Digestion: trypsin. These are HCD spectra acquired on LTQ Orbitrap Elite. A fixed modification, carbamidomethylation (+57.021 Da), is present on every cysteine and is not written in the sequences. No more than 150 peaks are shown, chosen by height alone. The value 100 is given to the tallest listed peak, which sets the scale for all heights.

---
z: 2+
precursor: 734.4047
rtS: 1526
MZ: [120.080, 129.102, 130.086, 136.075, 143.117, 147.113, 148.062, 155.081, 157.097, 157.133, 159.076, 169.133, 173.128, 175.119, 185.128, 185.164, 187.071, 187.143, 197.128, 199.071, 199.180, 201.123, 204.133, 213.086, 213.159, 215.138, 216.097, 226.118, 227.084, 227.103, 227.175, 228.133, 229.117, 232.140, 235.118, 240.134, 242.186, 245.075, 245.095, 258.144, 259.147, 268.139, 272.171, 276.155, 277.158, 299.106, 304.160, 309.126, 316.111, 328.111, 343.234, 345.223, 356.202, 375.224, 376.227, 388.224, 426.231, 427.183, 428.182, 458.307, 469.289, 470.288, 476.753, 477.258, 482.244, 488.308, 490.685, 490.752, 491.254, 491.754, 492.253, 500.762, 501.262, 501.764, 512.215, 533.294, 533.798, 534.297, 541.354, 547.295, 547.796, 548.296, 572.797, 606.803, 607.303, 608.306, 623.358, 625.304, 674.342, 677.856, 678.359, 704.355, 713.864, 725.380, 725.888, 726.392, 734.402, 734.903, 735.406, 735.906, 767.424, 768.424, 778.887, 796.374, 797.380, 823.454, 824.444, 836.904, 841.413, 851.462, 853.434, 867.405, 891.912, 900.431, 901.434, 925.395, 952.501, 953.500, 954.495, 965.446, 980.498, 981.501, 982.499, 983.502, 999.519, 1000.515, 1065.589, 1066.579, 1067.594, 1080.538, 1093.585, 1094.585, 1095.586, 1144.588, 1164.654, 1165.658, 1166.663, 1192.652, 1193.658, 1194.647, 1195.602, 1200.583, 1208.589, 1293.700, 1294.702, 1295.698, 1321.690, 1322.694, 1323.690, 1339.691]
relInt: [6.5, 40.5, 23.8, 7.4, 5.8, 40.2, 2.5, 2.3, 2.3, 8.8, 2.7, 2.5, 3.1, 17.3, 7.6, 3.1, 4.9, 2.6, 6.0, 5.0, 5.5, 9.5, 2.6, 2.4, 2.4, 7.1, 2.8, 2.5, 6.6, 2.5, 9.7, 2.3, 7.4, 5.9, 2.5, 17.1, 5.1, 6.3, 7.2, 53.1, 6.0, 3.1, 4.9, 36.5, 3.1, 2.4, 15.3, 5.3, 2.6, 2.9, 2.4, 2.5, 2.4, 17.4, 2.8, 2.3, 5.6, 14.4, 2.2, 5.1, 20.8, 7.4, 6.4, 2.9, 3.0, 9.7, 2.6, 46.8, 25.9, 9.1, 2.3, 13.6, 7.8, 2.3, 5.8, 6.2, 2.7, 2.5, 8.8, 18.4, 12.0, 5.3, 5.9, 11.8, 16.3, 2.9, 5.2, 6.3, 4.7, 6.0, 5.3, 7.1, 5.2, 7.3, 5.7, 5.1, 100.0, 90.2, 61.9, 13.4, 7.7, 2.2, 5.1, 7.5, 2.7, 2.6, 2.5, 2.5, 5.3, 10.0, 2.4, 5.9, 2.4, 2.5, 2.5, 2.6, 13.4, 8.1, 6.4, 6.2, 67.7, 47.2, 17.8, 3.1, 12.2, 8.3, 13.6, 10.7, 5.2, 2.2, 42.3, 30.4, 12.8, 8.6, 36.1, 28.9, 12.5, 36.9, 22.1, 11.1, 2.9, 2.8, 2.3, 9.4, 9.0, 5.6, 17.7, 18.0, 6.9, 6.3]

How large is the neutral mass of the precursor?
1466.795 Da. Working: subtract the proton mass 1.00728 from the m/z, then multiply by 2.

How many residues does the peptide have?
The peptide has 13 residues.

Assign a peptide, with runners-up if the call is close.
IAQRPGPMELVEK
Confidence in the match: high
Lower-ranked matches: none

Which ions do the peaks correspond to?
129.102 [y(1)-H2O], 130.086 [y(1)-NH3], 147.113 [y(1)], 155.081 [internal-PG], 157.133 [a(2)], 185.128 [b(2)], 185.164 [internal-LV-CO], 201.123 [internal-VE-CO], 213.159 [internal-LV], 229.117 [internal-VE], 258.144 [y(2)-H2O], 259.147 [y(2)-H2O isotope], 276.155 [y(2)], 277.158 [y(2) isotope], 356.202 [internal-AQR], 375.224 [y(3)], 376.227 [y(3) isotope], 426.231 [b(8)^2], 469.289 [b(4)], 470.288 [b(4) isotope], 482.244 [b(9)-NH3^2], 488.308 [y(4)], 490.752 [b(9)^2], 491.254 [b(9)^2 isotope], 491.754 [b(9)^2 2nd isotope], 492.253 [b(9)^2 3rd isotope], 512.215 [internal-PGPME], 547.295 [b(10)^2], 547.796 [b(10)^2 isotope], 548.296 [b(10)^2 2nd isotope], 623.358 [b(6)], 625.304 [internal-PGPMEL], 677.856 [y(12)^2], 678.359 [y(12)^2 isotope], 734.402 [precursor^2], 734.903 [precursor^2 isotope], 735.406 [precursor^2 2nd isotope], 735.906 [precursor^2 3rd isotope], 851.462 [b(8)], 952.501 [a(9)], 953.500 [a(9) isotope], 954.495 [a(9) 2nd isotope], 980.498 [b(9)], 981.501 [b(9) isotope], 982.499 [b(9) 2nd isotope], 983.502 [b(9) 3rd isotope], 999.519 [y(9)], 1000.515 [y(9) isotope], 1065.589 [a(10)], 1093.585 [b(10)], 1094.585 [b(10) isotope], 1095.586 [b(10) 2nd isotope], 1164.654 [a(11)], 1165.658 [a(11) isotope], 1166.663 [a(11) 2nd isotope], 1192.652 [b(11)], 1193.658 [b(11) isotope], 1293.700 [a(12)], 1294.702 [a(12) isotope], 1295.698 [a(12) 2nd isotope], 1321.690 [b(12)], 1322.694 [b(12) isotope], 1323.690 [b(12) 2nd isotope]

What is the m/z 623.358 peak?
At m/z 623.358 the ion is b(6), which denotes the first 6 residues (IAQRPG), charge 1+.

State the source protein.
Myocardin-related transcription factor A (MRTFA, Q969V6), residues 74 to 86 (other genes whose proteins hold it: 1).